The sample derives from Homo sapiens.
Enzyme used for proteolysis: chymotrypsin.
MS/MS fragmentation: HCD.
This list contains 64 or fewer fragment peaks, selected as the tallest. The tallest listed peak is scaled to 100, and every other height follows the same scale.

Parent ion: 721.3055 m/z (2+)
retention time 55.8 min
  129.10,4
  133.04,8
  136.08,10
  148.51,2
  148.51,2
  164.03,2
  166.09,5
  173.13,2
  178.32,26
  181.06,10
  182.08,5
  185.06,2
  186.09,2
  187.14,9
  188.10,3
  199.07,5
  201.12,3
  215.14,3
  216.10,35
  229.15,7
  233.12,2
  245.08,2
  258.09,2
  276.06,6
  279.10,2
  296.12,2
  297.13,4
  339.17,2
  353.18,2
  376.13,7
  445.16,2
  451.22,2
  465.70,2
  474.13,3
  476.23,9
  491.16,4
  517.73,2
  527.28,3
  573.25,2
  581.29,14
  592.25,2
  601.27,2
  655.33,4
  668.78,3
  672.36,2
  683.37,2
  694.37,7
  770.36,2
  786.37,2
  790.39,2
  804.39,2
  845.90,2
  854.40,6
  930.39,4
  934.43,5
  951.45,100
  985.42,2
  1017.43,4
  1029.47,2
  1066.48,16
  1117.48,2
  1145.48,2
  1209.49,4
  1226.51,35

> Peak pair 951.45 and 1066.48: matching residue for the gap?
Gap of 115.03 observed, consistent with residue mass 115.03 for aspartate (D).

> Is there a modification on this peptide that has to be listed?
Yes. To report: carbamidomethylation on C3 and carbamidomethylation on C6.

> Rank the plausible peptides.
SQC(+57.02)DPC(+57.02)LRQMF
Confidence in the match: firm

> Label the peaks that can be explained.
951.45 (y7), 216.10 (b2), 1226.51 (y9), 1066.48 (y8), 581.29 (y4), 476.23 (y7²⁺), 133.04 (immonium C(cam)), 376.13 (b3), 694.37 (y5), 854.40 (y6), 276.06 (internal C(+57.02)D), 166.09 (y1), 199.07 (b2-NH3), 934.43 (y7-NH3), 1017.43 (b8), 655.33 (internal PC(+57.02)LRQ), 297.13 (y2), 491.16 (b4), 1209.49 (y9-NH3), 474.13 (b4-NH3), 188.10 (a2), 527.28 (internal PC(+57.02)LR), 668.78 (y10-H2O²⁺), 573.25 (b9²⁺), 1145.48 (b9), 258.09 (internal PC(+57.02)), 786.37 (internal PC(+57.02)LRQM)